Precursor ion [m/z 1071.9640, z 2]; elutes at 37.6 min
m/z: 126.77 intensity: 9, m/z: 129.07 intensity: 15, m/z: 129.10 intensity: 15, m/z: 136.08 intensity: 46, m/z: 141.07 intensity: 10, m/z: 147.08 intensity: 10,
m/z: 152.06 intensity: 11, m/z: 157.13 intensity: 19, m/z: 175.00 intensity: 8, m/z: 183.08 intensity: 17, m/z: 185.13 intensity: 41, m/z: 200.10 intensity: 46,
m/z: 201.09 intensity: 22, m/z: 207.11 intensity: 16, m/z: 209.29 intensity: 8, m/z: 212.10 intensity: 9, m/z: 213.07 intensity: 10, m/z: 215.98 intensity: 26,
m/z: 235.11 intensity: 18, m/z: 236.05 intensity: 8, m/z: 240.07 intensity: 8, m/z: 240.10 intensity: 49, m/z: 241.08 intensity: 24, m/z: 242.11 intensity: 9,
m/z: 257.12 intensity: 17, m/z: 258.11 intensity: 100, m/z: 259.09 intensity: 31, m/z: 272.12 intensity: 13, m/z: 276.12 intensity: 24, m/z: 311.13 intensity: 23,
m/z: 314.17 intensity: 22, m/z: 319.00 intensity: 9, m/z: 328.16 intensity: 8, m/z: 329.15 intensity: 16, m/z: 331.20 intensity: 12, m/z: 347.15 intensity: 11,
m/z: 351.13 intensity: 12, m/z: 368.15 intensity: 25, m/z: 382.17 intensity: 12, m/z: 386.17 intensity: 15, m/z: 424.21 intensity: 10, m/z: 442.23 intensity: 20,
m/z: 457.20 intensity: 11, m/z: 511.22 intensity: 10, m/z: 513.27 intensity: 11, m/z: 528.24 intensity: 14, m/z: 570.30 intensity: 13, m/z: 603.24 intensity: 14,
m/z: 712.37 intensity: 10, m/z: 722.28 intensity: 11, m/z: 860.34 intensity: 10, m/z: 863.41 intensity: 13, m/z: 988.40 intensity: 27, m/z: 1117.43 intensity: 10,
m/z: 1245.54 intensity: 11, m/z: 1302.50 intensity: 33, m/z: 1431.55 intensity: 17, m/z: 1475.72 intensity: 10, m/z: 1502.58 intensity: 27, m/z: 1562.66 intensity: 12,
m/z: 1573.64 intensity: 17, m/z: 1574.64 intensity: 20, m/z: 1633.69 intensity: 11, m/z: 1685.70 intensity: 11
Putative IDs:
* IAEQQAAEGQEGAGAEAYAQE + a sodium ion in place of a proton (+21.982 Da) (site open): uncertain, 45%
* LAEQQAAEGQEGAGAEAYAQE and a sodium ion in place of a proton (+21.982 Da), position not fixed by the fragments: uncertain, 45%
These differ only by I and L, which have the same mass.
Annotation (best match): GA internal (129.07), imm. Y (136.08), a2 (157.13), AE-H2O internal (183.08), b2 (185.13), QA internal (200.10), AE internal (201.09), AY-CO internal (207.11), AY internal (235.11), QQ internal (257.12), y2-H2O (258.11), y2-NH3 (259.09), y2 (276.12), b3 (314.17), QQA internal (328.16), y3-H2O (329.15), y3 (347.15), AGAE[Cation:Na] internal (351.13), EQQ-H2O internal (368.15), EQQ internal (386.17), b4-H2O (424.21), b4 (442.23), b5 (570.30), b7 (712.37), y8 (860.34), y10 (988.40), y11 (1117.43), y13 (1302.50), y14 (1431.55), y15 (1502.58), b16 (1562.66), y16 (1573.64), y16 isotope (1574.64), b17 (1633.69)

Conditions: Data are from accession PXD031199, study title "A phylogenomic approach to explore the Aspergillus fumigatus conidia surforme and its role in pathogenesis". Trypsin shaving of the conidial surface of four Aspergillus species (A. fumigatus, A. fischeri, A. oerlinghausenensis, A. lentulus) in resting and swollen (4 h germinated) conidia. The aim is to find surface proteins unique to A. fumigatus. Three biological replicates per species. The digesting enzyme was trypsin. The instrument was Q Exactive HF.